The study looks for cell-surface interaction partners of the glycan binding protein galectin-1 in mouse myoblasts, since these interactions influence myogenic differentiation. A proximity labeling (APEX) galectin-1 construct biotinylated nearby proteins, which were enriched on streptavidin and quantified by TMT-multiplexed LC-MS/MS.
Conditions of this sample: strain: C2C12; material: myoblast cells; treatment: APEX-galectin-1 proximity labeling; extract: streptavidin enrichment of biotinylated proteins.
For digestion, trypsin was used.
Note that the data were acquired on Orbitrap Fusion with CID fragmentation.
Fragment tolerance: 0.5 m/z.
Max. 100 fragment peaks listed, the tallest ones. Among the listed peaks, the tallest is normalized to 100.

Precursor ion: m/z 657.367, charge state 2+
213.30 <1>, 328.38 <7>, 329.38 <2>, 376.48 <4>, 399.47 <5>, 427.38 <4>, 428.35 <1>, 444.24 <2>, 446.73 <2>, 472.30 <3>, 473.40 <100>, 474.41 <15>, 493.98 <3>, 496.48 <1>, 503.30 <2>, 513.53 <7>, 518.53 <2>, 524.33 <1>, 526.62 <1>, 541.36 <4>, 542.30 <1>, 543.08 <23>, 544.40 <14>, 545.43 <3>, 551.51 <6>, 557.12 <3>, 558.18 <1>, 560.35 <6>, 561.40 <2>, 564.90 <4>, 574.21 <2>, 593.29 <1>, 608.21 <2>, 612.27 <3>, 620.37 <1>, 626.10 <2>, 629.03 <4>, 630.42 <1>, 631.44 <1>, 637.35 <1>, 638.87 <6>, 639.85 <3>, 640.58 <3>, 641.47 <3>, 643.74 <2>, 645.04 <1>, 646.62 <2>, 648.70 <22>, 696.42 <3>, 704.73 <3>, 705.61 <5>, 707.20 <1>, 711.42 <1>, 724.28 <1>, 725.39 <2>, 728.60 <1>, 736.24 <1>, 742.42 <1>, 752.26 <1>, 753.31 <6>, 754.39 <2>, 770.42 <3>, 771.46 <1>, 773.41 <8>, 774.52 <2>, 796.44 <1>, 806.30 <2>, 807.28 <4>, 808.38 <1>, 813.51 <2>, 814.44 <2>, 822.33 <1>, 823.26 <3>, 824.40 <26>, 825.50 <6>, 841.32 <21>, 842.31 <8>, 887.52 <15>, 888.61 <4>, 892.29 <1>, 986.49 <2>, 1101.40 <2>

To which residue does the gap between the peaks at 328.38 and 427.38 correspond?
The gap amounts to 99.00; the matching residue is valine (V) at residue mass 99.07.

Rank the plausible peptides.
1. VLDVNDNAPK[+229.1629]	near certain

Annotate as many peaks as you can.
- b3, 328.38
- y1, 376.48
- b4, 427.38
- b4 isotope, 428.35
- y2, 473.40
- y2 isotope, 474.41
- y7²⁺, 493.98
- b5, 541.36
- b5 isotope, 542.30
- y3, 544.40
- y3 isotope, 545.43
- y8²⁺, 551.51
- p-H2O²⁺, 648.70
- b7-NH3, 753.31
- b7-NH3 isotope, 754.39
- b7, 770.42
- b7 isotope, 771.46
- y5, 773.41
- y5 isotope, 774.52
- a8, 813.51
- b8-NH3, 824.40
- b8-NH3 isotope, 825.50
- b8, 841.32
- b8 isotope, 842.31
- y6, 887.52
- y6 isotope, 888.61

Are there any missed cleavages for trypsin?
Zero missed sites.

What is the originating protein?
Cadherin-11 (Cdh11, P55288), residues 478 to 487; it is shared, with other genes numbering 2.

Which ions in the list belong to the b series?
b3, b4, b5, b7 and b8.